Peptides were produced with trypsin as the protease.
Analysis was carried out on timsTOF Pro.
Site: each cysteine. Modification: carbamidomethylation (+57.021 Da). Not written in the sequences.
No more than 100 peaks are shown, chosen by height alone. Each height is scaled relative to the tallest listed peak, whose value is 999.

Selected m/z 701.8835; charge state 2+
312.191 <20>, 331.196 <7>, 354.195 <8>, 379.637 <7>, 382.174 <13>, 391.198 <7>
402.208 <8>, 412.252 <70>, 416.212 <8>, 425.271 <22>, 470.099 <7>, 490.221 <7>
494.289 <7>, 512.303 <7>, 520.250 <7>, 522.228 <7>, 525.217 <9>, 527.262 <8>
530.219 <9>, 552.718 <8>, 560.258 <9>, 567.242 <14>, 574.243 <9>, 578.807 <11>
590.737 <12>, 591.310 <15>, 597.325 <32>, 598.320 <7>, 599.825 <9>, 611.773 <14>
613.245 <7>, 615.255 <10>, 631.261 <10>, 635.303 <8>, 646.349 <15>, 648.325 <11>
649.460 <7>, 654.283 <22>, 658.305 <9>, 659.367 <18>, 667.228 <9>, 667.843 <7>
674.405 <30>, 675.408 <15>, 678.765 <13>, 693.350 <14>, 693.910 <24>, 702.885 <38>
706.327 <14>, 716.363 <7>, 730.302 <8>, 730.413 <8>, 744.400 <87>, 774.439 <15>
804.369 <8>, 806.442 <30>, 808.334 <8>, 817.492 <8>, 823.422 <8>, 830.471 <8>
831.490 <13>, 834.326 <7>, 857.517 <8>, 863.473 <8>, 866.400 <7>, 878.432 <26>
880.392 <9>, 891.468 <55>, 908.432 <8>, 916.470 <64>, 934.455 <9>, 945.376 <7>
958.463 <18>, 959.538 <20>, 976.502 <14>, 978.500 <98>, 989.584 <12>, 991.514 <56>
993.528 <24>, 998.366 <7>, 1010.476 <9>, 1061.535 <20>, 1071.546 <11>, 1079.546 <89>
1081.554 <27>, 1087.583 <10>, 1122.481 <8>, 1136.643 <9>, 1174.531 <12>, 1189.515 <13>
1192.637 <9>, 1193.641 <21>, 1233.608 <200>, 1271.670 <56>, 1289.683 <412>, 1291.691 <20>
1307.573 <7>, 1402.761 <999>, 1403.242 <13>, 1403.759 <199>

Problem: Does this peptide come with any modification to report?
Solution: No.

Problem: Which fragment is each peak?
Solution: 412.252 -> y4; 597.325 -> y7; 744.400 -> y8; 891.468 -> y9; 978.500 -> y10; 1079.546 -> y11; 1192.637 -> y12; 1289.683 -> y13; 425.271 -> b4; 512.303 -> b5; 659.367 -> b6; 806.442 -> b7; 863.473 -> b8; 991.514 -> b10; 1061.535 -> y11-H2O; 1271.670 -> y13-H2O; 494.289 -> b5-H2O; 1402.761 -> prec; 312.191 -> PIT internal; 382.174 -> SFF internal; 1403.759 -> prec M+1

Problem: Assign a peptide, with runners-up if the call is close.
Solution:
  IPITSFFGGAPPAK [firm, 99%]

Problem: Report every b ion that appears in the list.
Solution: b4, b5, b6, b7, b8 and b10.

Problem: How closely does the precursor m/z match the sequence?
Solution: The theoretical m/z is 701.8901, which gives an error of -9.4 ppm.